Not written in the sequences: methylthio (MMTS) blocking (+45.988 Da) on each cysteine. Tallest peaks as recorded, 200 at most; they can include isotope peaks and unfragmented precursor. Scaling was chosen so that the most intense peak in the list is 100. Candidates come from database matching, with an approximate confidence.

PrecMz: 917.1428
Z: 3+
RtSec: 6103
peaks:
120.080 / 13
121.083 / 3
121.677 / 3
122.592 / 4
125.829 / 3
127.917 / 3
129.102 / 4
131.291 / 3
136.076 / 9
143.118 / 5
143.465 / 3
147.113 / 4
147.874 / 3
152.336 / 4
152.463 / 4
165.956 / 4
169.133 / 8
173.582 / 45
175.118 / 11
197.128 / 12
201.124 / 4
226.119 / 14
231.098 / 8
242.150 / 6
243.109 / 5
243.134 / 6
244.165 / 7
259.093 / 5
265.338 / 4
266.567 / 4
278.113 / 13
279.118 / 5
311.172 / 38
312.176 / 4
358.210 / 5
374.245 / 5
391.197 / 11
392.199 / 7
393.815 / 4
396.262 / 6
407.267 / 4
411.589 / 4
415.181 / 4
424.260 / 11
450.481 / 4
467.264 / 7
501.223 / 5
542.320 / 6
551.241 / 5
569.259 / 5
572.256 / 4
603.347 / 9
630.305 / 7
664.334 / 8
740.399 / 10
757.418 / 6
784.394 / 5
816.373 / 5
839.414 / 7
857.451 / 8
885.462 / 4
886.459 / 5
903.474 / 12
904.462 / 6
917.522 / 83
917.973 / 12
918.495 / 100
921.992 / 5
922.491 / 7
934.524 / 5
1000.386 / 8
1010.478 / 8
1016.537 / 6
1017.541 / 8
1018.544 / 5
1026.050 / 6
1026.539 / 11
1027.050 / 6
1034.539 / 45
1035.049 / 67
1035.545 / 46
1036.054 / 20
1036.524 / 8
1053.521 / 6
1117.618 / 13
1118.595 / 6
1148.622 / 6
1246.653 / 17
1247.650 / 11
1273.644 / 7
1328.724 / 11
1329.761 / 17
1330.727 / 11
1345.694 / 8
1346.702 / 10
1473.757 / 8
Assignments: y1 at 175.12, y5 at 603.35, y6 at 740.40, y7 at 903.47, y8 at 1016.54, y9 at 1117.62, y10 at 1246.65, y11 at 1345.69, y12 at 1473.76, y15++ at 921.99, y17++ at 1034.54, b2 at 259.09, b5 at 569.26, y7-H2O at 885.46, y7-NH3 at 886.46, y17-NH3++ at 1026.05, b5-H2O at 551.24, b6-H2O at 664.33, a2 at 231.10, internal PVN at 311.17, internal PQLQ at 467.26, Imm-Y at 136.08, internal PVN iso1 at 312.18, y15++ iso1 at 922.49, y17++ iso1 at 1035.05, y17++ iso2 at 1035.55, y17++ iso3 at 1036.05, y10 iso1 at 1247.65, y11 iso1 at 1346.70
Peptide: EEPVNIPQLQQQVETLYHSLLDR
Confidence in the match: near certain
Theoretical neutral mass: 2748.4083 Da
Bond coverage: 13 of 22
Organism: Mus musculus
Observed mass: 2748.407 Da

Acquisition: Source organism: Mus musculus. Enzyme used for proteolysis: trypsin. MS2 spectra: HCD, acquired on Orbitrap Fusion ETD.